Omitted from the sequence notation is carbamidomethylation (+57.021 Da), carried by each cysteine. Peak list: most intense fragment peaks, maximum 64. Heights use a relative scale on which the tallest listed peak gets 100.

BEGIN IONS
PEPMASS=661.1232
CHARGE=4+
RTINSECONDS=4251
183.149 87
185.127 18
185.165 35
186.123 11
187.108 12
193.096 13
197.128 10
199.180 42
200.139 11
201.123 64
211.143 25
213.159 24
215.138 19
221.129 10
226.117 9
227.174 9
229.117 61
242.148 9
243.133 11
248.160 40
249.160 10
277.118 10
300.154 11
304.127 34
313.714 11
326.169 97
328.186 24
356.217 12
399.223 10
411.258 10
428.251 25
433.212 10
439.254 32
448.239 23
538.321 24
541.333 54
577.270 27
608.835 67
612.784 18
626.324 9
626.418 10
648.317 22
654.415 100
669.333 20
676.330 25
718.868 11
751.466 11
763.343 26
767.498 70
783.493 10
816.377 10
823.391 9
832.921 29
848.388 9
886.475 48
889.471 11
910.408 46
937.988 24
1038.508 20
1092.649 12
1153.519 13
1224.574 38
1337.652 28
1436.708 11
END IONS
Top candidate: LGKEILLPIDIVIADKFDAEAETK
Chance of being right: 99%
Modifications: none
Monoisotopic mass: 2640.4626 Da
Precursor mass error: +0.4 ppm
Matched intensity: 78%
Cleavages seen: 17 of 23
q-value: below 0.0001
Protein match: Phosphoglycerate kinase (PGK1, Q9M7P7)
Position in protein: 300-323
Annotated peaks: internal-LP-CO = 183.149; internal-IA = 185.127; internal-IV-CO = 185.165; internal-GK = 186.123; internal-IL-CO = 199.180; internal-ID-CO = 201.123; internal-LP = 211.143; internal-IV = 213.159; internal-EI-CO = 215.138; internal-IL = 227.174; internal-ID = 229.117; internal-EI = 243.133; y2 = 248.160; internal-IAD = 300.154; internal-PID = 326.169; internal-DIV = 328.186; internal-EIL = 356.217; internal-VIAD = 399.223; b4 = 428.251; internal-LPID = 439.254; y4 = 448.239; b10-NH3 2+ = 538.321; b5 = 541.333; y10 2+ = 577.270; y11 2+ = 612.784; a6 = 626.418; y6 = 648.317; b6 = 654.415; y12 2+ = 669.333; y13 2+ = 718.868; y7 = 763.343; b7 = 767.498; y15 2+ = 832.921; y16 2+ = 889.471; y8 = 910.408; y17 2+ = 937.988; y9 = 1038.508; b10 = 1092.649; y10 = 1153.519; y11 = 1224.574; y12 = 1337.652; y13 = 1436.708

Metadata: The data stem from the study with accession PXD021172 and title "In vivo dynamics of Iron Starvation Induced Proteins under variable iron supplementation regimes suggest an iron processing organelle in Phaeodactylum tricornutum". Sample species: Phaeodactylum tricornutum. Conditions of this sample: material: cells. Protein cleavage by trypsin. The spectra were recorded on Q Exactive Plus.